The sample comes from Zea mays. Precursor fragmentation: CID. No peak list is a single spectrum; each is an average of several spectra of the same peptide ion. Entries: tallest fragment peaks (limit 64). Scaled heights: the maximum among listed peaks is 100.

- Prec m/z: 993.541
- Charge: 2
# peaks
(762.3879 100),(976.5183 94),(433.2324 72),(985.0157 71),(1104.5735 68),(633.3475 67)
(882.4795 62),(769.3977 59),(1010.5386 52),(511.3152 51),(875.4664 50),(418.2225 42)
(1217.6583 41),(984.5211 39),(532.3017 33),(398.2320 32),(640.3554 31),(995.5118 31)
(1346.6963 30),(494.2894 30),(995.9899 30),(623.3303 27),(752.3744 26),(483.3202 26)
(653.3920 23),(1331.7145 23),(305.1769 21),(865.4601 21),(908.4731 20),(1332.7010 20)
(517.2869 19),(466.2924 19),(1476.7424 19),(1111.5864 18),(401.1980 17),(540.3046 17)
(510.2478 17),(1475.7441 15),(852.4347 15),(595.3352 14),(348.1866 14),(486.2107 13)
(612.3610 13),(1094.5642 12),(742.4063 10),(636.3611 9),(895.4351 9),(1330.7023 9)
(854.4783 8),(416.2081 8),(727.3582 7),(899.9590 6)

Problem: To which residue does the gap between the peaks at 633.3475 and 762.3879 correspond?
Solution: Between the peaks lies a gap of 129.0404, matching glutamate (E), for which the residue mass is 129.0426.

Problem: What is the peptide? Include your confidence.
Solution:
1. GLLNLEELQTLETVQASK, 0.99

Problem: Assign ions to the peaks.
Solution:
305.1769: y3
398.2320: b4
416.2081: y4-17
433.2324: y4
483.3202: a5
486.2107: internal NLEE
494.2894: b5-17
511.3152: b5
532.3017: y5
612.3610: a6
623.3303: b6-17
633.3475: y6
640.3554: b6
752.3744: b7-17
762.3879: y7
769.3977: b7
854.4783: a8
865.4601: b8-17
875.4664: y8
882.4795: b8
899.9590: y16-17^2
908.4731: y16^2
976.5183: y9
984.5211: prec-18^2
985.0157: prec-17^2
1010.5386: b9
1094.5642: b10-17
1104.5735: y10
1111.5864: b10
1217.6583: y11
1346.6963: y12
1475.7441: y13
1476.7424: y13 13C

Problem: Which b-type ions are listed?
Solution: b4, b5, b6, b7, b8, b9 and b10.

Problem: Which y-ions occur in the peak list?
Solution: y3, y4, y5, y6, y7, y8, y9, y10, y11, y12, y13 and y16.